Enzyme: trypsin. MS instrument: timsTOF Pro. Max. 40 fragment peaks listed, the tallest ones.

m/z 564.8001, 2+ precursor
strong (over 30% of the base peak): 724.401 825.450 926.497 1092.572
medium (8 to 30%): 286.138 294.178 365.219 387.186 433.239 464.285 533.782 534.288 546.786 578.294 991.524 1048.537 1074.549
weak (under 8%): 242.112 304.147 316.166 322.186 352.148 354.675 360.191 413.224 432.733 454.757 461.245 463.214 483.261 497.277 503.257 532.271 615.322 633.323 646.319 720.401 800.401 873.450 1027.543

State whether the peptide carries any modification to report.
Nope.

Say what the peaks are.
{"y2": 294.178, "y3": 365.219, "y4": 464.285, "y6": 724.401, "y7": 825.450, "y7++": 413.224, "y8": 926.497, "y9": 1027.543, "b3": 304.147, "b3-H2O": 286.138, "b4-H2O": 387.186, "internal PYV": 360.191, "internal TTPY": 463.214, "internal PYVAF": 578.294}

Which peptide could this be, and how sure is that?
TTTTPYVAFK
Match confidence: near certain, 99%

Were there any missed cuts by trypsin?
It has none.

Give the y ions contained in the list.
y2, y3, y4, y6, y7, y8 and y9.